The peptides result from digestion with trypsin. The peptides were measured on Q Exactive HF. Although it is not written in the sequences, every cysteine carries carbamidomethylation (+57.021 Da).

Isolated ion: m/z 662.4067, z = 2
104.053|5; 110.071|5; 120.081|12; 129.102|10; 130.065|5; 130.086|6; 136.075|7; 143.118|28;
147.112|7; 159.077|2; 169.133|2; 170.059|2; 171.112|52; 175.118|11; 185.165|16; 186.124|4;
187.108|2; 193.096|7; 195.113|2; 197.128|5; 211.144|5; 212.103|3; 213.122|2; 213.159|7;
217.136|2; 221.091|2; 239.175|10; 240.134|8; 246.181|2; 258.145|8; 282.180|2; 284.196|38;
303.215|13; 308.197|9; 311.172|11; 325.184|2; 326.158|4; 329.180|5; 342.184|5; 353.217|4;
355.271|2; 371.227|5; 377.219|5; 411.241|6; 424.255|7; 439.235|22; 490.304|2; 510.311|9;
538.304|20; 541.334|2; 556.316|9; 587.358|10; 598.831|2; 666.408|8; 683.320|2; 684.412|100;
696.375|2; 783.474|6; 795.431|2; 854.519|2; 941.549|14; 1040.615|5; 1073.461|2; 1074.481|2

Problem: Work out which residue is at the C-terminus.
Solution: Lysine, K.

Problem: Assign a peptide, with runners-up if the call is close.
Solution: AVLVSAVPPLMVK, 99%

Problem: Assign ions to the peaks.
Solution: [(104.053, "imm(M)"), (129.102, "y1-H2O"), (130.086, "y1-NH3"), (143.118, "a2"), (147.112, "y1"), (159.077, "internal SA"), (169.133, "internal VP-CO"), (171.112, "b2"), (185.165, "internal VL-CO"), (187.108, "internal VS"), (195.113, "internal PP"), (197.128, "internal VP"), (211.144, "internal PL"), (213.159, "internal VL"), (240.134, "internal VSA-H2O"), (246.181, "y2"), (258.145, "internal VSA"), (284.196, "b3"), (308.197, "internal PPL"), (342.184, "internal PLM"), (371.227, "internal LVSA"), (377.219, "y3"), (439.235, "internal PPLM"), (490.304, "y4"), (538.304, "internal PPLMV"), (541.334, "b6"), (587.358, "y5"), (684.412, "y6"), (783.474, "y7"), (854.519, "y8"), (941.549, "y9"), (1040.615, "y10")]

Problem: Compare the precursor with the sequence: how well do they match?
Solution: The theoretical m/z is 662.4071, which gives an error of -0.6 ppm.

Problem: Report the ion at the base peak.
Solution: The peak at m/z 684.412 is y6: the last 6 residues (PPLMVK), charge 1+.

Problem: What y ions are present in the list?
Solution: y1, y2, y3, y4, y5, y6, y7, y8, y9 and y10.

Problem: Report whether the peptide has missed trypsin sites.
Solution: Missed sites: 0.